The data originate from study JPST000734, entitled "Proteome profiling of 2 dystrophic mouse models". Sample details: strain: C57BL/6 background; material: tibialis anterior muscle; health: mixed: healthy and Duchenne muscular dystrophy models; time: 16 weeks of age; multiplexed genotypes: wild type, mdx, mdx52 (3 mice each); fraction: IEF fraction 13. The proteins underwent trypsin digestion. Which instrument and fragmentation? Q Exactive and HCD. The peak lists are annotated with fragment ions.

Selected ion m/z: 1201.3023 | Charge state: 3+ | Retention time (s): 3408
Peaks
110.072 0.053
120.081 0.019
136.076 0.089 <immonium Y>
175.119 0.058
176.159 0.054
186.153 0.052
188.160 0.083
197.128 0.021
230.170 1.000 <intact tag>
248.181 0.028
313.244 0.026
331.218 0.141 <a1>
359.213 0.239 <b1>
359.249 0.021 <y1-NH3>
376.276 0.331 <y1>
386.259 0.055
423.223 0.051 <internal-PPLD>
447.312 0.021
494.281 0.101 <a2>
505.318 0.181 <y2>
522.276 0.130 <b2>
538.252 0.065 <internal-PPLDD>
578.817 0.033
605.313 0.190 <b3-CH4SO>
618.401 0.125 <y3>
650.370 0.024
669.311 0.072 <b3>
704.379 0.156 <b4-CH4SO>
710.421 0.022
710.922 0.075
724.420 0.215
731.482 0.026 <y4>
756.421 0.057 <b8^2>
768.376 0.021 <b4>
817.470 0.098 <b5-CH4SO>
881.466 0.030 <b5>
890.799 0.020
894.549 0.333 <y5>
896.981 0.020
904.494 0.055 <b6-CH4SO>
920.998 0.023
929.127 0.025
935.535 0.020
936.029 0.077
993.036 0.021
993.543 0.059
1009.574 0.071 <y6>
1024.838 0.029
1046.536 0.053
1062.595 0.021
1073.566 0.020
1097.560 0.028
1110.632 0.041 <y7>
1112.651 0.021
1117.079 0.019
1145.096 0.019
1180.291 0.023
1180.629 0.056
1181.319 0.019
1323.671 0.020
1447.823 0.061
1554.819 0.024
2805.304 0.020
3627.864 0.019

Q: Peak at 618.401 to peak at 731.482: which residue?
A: It works out to 113.081, which fits leucine or isoleucine (L/I) (residue mass 113.084).

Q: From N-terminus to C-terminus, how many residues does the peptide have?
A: 25 residues in total.

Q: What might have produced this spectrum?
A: [TMT6plex]-EYM[Oxidation]VISWK[TMT6plex]PPLDDGGSEITN[Deamidated]YIIEK[TMT6plex] - 0.99

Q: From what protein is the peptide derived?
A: Titin (Ttn, A2ASS6), residues 18716 to 18740.

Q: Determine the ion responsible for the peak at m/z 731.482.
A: The ion observed at m/z 731.482 is y4. It represents the last 4 residues (IIEK), charge 1+.

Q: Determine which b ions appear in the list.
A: b1, b2, b3, b4, b5 and b8.